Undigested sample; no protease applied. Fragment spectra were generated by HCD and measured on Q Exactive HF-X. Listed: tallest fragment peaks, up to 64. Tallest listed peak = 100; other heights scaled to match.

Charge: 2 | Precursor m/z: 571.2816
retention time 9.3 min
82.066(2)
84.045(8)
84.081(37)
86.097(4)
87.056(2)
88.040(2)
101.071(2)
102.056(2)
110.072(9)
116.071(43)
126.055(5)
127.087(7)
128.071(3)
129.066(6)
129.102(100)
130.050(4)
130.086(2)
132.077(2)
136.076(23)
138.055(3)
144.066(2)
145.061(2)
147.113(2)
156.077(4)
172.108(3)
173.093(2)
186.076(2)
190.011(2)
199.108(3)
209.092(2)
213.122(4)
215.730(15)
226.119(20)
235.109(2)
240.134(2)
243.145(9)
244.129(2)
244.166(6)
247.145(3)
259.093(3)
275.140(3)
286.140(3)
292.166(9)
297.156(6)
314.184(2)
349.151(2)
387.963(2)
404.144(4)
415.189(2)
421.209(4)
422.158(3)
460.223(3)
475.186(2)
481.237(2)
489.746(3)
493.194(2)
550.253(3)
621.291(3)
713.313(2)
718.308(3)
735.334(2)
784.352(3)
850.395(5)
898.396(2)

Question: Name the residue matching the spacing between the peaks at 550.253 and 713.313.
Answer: The interval measures 163.060 and matches tyrosine (Y), residue mass 163.063.

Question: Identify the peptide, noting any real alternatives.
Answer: YKEEYANKP
Assignment confidence: 0.99

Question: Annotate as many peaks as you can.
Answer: 84.045 is Imm-E-H2O; 84.081 is Imm-K-NH3; 87.056 is Imm-N; 102.056 is Imm-E; 116.071 is y1+; 136.076 is Imm-Y; 244.166 is y2+; 275.140 is b2-NH3+; 292.166 is b2+; 314.184 is internal-ANK; 349.151 is internal-YAN; 404.144 is internal-EEY-H2O; 421.209 is b3+; 422.158 is internal-EEY; 481.237 is y8-NH3++; 489.746 is y8++; 493.194 is internal-EEYA; 550.253 is b4+; 713.313 is b5+; 784.352 is b6+; 850.395 is y7+; 898.396 is b7+

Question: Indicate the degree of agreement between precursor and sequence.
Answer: Error in ppm: +3.1 (calculated m/z 571.2798).

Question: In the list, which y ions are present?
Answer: y1, y2, y7 and y8.

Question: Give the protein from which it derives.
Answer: Pupal cuticle protein Edg-78E (HERILL_LOCUS13158, A0A7R8V0P3), residues 123 to 131 (other genes whose proteins hold it: 1).